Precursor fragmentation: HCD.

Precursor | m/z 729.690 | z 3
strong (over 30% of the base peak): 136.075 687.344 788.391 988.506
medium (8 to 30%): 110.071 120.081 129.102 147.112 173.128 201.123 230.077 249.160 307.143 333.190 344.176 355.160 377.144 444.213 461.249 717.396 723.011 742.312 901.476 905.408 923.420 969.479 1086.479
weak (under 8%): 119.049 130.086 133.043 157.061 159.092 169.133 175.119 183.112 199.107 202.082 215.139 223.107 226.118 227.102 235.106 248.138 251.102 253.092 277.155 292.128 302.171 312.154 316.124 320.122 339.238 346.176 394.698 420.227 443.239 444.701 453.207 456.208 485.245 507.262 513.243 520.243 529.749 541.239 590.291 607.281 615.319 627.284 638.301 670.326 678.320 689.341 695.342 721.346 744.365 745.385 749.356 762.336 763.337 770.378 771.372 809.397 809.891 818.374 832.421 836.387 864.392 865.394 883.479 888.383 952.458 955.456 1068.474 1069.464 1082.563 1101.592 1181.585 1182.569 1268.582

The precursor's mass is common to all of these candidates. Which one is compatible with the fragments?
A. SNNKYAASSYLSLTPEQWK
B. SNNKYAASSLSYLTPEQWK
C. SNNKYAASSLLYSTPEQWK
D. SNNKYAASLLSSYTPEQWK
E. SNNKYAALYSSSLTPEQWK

Answer: A
In terms of matched b and y ions, the counts are 19 for A, 17 for B, 16 for C, 15 for D and 16 for E.

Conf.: fairly confident, 90%
Annotation: 129.102 -> y_1-H2O+ | 130.086 -> y_1-NH3+ | 136.075 -> immonium Y | 147.112 -> y_1+ | 159.092 -> immonium W | 173.128 -> LS-CO internal | 183.112 -> LS-H2O internal | 199.107 -> TP internal | 201.123 -> LS internal | 202.082 -> b_2+ | 215.139 -> LT internal | 223.107 -> SY-CO internal | 227.102 -> PE internal | 235.106 -> YA internal | 249.160 -> YL-CO internal | 251.102 -> SY internal | 277.155 -> YL internal | 302.171 -> SLT internal | 316.124 -> b_3+ | 333.190 -> y_2+ | 344.176 -> y_5++ | 355.160 -> PEQ internal | 394.698 -> y_6++ | 443.239 -> y_3-H2O+ | 453.207 -> b_9-H2O++ | 456.208 -> TPEQ internal | 461.249 -> y_3+ | 541.239 -> PEQW internal | 590.291 -> y_4+ | 607.281 -> b_5+ | 678.320 -> b_6+ | 687.344 -> y_5+ | 749.356 -> b_7+ | 770.378 -> y_6-H2O+ | 771.372 -> y_6-NH3+ | 788.391 -> y_6+ | 818.374 -> b_8-H2O+ | 836.387 -> b_8+ | 901.476 -> y_7+ | 905.408 -> b_9-H2O+ | 923.420 -> b_9+ | 988.506 -> y_8+ | 1068.474 -> b_10-H2O+ | 1069.464 -> b_10-NH3+ | 1086.479 -> b_10+ | 1101.592 -> y_9+ | 1268.582 -> b_12-H2O+